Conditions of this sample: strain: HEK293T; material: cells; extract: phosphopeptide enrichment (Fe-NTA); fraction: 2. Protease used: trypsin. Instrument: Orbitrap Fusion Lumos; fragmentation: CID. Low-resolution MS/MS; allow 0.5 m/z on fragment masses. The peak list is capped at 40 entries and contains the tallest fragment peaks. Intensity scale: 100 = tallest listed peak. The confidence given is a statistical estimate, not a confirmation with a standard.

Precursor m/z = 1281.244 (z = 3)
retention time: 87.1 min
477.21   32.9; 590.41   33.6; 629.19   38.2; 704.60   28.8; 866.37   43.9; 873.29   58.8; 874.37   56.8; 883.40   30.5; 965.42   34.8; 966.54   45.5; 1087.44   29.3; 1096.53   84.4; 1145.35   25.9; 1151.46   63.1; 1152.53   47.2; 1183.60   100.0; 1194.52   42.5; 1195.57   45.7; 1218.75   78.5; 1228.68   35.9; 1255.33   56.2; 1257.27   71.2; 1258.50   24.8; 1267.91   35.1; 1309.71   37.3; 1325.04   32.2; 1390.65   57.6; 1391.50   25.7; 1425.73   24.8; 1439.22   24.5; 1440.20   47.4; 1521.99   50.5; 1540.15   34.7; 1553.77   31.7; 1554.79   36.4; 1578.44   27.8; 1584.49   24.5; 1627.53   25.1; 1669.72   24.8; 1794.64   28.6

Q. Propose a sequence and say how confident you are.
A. [TMT6plex]-RQDEDYDEQVEES[Phospho]LQDEDDNDVYILTK[TMT6plex] (confidence 98%)

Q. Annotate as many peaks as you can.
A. 477.21 y2 +TK[TMT6plex] | 590.41 y3 +L | 866.37 y5 +YI | 965.42 y6 +V | 1194.52 y8 +ND | 1309.71 y9 +D | 1553.77 y11 +ED | 629.19 b3 +[TMT6plex]-RQD | 873.29 b5 +ED | 1151.46 b7 +YD | 704.60 b9(2+) +EQ | 883.40 b12(2+) +VEE | 966.54 b13(2+) +S[Phospho] | 1087.44 b15(2+) +LQ | 1145.35 b16(2+) +D | 1439.22 b21(2+) | 1152.53 b7 M+1 | 1554.79 y11 M+1

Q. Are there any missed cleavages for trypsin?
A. Yes, 1; the enzyme did not cut after R1.

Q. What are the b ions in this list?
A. b3, b5, b7, b9, b12, b13, b15, b16 and b21.

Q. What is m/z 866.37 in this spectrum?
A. The ion y5 gives the peak at m/z 866.37; it corresponds to the last 5 residues (YILTK), charge 1+.